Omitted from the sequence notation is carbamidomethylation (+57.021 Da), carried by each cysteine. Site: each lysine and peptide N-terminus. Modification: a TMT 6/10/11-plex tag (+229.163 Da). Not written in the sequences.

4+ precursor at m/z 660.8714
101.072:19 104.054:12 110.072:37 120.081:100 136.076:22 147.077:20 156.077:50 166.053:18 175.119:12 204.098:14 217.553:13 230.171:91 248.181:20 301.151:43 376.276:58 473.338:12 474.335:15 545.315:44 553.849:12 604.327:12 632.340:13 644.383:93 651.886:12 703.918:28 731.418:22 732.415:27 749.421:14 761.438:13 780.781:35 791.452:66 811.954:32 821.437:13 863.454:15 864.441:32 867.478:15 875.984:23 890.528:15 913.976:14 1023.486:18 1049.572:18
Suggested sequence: ESVVFVQTDKPMYKPGQ (confident)
Mass error: -1.4 ppm; Bonds covered: 12 of 16; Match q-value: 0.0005; Order not shown by the fragments: E1-S2, P11-K14
Peak identities:
101.072 19 Imm-Q
104.054 12 Imm-M
110.072 37 ?
120.081 100 Imm-F
136.076 22 Imm-Y
147.077 20 y_1
156.077 50 ?
166.053 18 ?
175.119 12 ?
204.098 14 y_2
217.553 13 ?
230.171 91 whole tag
248.181 20 ?
301.151 43 y_3
376.276 58 ?
473.338 12 ?
474.335 15 ?
545.315 44 b_3
553.849 12 ?
604.327 12 ?
632.340 13 ?
644.383 93 b_4
651.886 12 ?
703.918 28 y_8 2+
731.418 22 ?
732.415 27 y_15 3+
749.421 14 int(KPMY)
761.438 13 y_9 2+
780.781 35 b_14 3+
791.452 66 b_5
811.954 32 y_10 2+
821.437 13 ?
863.454 15 ?
864.441 32 ?
867.478 15 y_11-NH3 2+
875.984 23 y_11 2+
890.528 15 b_6
913.976 14 ?
1023.486 18 ?
1049.572 18 y_7

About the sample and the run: Organism: Rattus norvegicus. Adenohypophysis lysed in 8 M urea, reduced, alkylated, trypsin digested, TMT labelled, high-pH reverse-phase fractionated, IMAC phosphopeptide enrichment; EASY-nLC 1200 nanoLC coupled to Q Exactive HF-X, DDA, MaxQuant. Sample conditions: material: adenohypophysis; multiplexed conditions: negative control and GnRH (gonadorelin) treated. The protease here was trypsin. The fragmentation method was HCD.